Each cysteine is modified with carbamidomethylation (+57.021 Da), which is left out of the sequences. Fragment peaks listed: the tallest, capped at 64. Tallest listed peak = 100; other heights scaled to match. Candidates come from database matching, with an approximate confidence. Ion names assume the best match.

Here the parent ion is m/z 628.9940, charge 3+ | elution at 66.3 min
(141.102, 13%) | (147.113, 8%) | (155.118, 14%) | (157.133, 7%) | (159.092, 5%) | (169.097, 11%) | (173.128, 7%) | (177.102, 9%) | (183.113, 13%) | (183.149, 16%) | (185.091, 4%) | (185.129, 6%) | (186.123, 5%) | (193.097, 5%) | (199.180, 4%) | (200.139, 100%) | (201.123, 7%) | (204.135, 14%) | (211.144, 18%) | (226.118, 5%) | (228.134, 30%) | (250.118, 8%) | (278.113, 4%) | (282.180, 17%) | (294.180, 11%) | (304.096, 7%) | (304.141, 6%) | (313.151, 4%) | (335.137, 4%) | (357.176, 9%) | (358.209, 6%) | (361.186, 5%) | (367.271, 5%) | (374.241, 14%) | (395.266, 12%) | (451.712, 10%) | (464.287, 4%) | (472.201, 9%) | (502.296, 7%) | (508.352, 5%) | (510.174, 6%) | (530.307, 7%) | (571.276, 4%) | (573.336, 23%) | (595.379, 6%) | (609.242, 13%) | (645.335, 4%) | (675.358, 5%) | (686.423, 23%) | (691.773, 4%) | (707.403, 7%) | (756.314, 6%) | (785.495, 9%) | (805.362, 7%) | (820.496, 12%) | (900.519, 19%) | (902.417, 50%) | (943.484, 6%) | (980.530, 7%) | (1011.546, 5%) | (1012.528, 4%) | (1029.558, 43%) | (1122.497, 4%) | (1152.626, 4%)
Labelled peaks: 147.11 (y1 +K); 294.18 (y2 +F); 530.31 (y4 +HV); 645.34 (y5 +D); 805.36 (y6 +C); 902.42 (y7 +P); 451.71 (y7++); 1122.50 (y9 +GY); 211.14 (b2 +LP); 395.27 (b4 +LA); 508.35 (b5 +I); 595.38 (b6 +S); 820.50 (b9 +PAG); 183.15 (a2); 367.27 (a4); 226.12 (PAG internal); 282.18 (PLA internal); 313.15 (SPAG internal); 510.17 (PCDH internal); 609.24 (PCDHV internal); 756.31 (PCDHVF internal)
Peptide: LPLAISPAGYPCDHVFK - high, 99%
Modifications: only the fixed ones
Calculated monoisotopic mass: 1883.9604 Da
Matched intensity: 31%
Bond coverage: 12 of 16
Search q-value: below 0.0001
From protein: Tubulin tyrosine ligase like 12 (TTLL12, Q08E58)
Organism: Bos taurus
Neutral mass: 1883.960 Da
Another precursor seems to contribute: NIEDVIAQGIGK/2 at m/z 628.85, with 204.14 (y2); 228.13 (b2); 357.18 (b3); 374.24 (y4); 472.20 (b4); 502.30 (y5); 573.34 (y6); 686.42 (y7); 900.52 (y9); 1029.56 (y10)

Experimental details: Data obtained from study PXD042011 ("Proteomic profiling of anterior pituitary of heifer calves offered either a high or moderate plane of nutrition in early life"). Species: Bos taurus. The sample: material: anterior pituitary; time: 21 weeks of age. The proteins were cleaved with trypsin. MS2 spectra: HCD, acquired on Q Exactive HF.